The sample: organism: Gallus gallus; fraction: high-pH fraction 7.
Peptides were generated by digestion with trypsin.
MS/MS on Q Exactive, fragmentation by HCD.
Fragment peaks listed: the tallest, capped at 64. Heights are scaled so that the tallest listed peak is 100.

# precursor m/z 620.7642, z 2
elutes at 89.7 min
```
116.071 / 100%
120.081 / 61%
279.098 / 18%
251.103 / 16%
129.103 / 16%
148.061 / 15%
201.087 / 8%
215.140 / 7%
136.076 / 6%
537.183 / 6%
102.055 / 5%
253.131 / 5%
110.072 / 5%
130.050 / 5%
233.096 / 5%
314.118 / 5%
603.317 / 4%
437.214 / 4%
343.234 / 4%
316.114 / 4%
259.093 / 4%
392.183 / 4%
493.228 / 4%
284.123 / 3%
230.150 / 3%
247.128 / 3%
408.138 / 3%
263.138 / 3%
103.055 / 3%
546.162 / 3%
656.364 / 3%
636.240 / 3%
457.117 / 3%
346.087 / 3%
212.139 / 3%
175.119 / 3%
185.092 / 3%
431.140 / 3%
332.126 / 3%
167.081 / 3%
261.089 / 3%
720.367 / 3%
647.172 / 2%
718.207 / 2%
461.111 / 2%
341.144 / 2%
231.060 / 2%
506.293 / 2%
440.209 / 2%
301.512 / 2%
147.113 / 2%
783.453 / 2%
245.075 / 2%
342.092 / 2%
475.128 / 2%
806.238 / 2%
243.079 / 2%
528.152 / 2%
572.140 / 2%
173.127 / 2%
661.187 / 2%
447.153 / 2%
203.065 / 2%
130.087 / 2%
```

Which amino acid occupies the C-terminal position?
Glutamate, written E.

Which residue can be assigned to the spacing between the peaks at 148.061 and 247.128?
The gap amounts to 99.067; the matching residue is valine (V) at residue mass 99.068.

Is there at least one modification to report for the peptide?
No, there is none to report.

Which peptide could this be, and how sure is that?
  DYEEVGVDSVE (confidence 99%)

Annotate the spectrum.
[(148.061, "y1"), (247.128, "y2"), (279.098, "b2"), (408.138, "b3"), (537.183, "b4"), (636.240, "b5"), (130.050, "y1-H2O"), (261.089, "b2-H2O"), (251.103, "a2"), (102.055, "immonium E"), (136.076, "immonium Y")]

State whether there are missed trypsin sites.
There are none.